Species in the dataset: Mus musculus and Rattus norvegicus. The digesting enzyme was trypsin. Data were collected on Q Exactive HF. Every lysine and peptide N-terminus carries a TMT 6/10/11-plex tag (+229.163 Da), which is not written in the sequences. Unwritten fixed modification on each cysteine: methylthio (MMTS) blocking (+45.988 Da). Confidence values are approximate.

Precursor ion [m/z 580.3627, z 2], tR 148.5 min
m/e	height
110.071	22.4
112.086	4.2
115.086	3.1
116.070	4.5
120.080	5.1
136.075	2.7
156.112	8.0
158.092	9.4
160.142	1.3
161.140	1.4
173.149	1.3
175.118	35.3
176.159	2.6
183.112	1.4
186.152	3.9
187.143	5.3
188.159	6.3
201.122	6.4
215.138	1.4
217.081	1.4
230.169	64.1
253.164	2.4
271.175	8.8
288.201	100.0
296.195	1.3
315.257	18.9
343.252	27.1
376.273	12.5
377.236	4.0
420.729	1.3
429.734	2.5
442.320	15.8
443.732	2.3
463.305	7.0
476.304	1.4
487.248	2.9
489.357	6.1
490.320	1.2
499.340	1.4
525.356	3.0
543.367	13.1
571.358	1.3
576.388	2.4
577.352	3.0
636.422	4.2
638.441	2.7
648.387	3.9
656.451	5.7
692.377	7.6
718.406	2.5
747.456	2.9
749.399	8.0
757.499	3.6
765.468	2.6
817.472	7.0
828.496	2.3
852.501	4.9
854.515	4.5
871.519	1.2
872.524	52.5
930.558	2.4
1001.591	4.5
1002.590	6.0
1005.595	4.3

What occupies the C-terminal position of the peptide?
That is arginine (R).

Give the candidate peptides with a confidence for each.
1) IVTITDLR, probability 0.99

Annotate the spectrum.
| m/z | ion |
|---|---|
| 112.086 | immonium R-17 |
| 158.092 | y1-17 |
| 175.118 | y1 |
| 183.112 | VT-18 internal |
| 187.143 | TI-28 internal |
| 201.122 | VT internal |
| 215.138 | TI internal |
| 217.081 | TD internal |
| 230.169 | whole tag |
| 271.175 | y2-17 |
| 288.201 | y2 |
| 315.257 | a1 |
| 343.252 | b1 |
| 442.320 | b2 |
| 487.248 | y4-17 |
| 525.356 | b3-18 |
| 543.367 | b3 |
| 571.358 | precursor-18(2+) |
| 638.441 | b4-18 |
| 656.451 | b4 |
| 718.406 | y6 |
| 757.499 | b5 |
| 817.472 | y7 |
| 854.515 | b6-18 |
| 872.524 | b6 |

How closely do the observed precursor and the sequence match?
Error -5.7 ppm vs. calculated m/z 580.3660.

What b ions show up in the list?
b1, b2, b3, b4, b5 and b6.

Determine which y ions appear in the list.
y1, y2, y6 and y7.

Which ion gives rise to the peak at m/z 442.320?
m/z 442.320 is labelled b2, which refers to the first 2 residues (IV), charge 1+.